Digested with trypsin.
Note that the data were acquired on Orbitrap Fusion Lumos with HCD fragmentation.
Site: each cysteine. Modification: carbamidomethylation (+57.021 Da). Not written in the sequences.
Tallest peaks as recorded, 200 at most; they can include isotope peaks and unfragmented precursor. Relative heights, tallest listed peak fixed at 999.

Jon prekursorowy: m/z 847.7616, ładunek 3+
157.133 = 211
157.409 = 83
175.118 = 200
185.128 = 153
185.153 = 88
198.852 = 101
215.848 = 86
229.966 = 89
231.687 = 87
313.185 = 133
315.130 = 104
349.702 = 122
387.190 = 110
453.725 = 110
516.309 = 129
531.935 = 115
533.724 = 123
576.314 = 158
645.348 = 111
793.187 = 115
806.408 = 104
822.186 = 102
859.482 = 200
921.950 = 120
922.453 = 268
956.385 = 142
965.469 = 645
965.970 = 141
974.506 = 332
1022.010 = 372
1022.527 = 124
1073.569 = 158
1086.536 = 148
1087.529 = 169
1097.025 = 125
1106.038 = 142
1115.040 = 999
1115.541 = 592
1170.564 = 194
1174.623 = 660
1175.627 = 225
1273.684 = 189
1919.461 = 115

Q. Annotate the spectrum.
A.
  175.118 y1
  516.309 y4
  645.348 y5
  859.482 y7
  974.506 y8
  1073.569 y9
  1174.623 y10
  1273.684 y11
  921.950 y16(2+)
  965.469 y17(2+)
  1022.010 y18(2+)
  1086.536 y19(2+)
  1115.040 y20(2+)
  185.128 b2
  313.185 b3
  1106.038 y20-18(2+)
  1170.564 y21-17(2+)
  157.133 a2
  315.130 internal QGE
  965.970 y17(2+) isotope
  1115.541 y20(2+) isotope
  1175.627 y10 isotope

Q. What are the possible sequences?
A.
1) LAQGELSTTDDHVTVDITELLDR [high, 99%]

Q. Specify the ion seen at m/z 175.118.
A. The peak at m/z 175.118 is the ion y1, which here means the last residue (R), charge 1+.

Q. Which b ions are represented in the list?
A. b2 and b3.

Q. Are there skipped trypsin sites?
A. Zero missed sites.